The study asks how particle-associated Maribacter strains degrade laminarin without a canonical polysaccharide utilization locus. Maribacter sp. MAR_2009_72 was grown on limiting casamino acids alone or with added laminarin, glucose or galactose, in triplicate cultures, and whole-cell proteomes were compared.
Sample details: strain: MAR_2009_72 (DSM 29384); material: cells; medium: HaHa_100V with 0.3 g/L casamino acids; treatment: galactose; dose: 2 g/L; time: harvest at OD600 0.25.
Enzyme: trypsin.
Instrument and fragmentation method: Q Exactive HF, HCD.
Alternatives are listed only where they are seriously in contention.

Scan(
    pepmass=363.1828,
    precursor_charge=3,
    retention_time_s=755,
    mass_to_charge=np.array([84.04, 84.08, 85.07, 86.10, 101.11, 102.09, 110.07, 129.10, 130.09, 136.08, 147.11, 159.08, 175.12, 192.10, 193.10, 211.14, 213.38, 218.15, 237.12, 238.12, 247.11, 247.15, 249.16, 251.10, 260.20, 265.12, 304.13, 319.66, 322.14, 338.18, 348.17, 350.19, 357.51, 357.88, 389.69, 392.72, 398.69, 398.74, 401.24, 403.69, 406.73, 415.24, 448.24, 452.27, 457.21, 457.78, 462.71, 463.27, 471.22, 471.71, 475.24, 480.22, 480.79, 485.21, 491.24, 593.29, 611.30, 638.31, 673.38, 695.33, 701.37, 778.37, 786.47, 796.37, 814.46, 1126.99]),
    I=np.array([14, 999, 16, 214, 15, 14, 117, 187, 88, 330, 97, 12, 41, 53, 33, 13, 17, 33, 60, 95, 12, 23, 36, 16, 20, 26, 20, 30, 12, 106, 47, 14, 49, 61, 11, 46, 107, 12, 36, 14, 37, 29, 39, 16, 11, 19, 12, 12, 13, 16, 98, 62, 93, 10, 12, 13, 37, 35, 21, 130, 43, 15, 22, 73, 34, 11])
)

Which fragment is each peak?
{"Imm-K-NH3": 84.08, "Imm-Y": 136.08, "y5": 695.33, "Imm-H": 110.07, "y6^2": 398.69, "y2": 338.18, "y3": 475.24, "y3^2": 238.12, "y6": 796.37, "y7^2": 480.22, "parent-NH3^3": 357.51, "y5^2": 348.17, "y1": 175.12, "y4": 638.31, "y4^2": 319.66, "int(YTG-H2O)": 304.13, "y7-NH3^2": 471.71, "a1": 101.11, "y7-H2O^2": 471.22, "int(YTG)": 322.14, "y6-H2O^2": 389.69}

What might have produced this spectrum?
{"KYTGYHYR": "99%"}

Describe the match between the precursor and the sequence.
Calculated m/z 363.1822 implies an error of +1.7 ppm.

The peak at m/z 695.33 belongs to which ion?
That peak, m/z 695.33, is y5: the last 5 residues (GYHYR), charge 1+.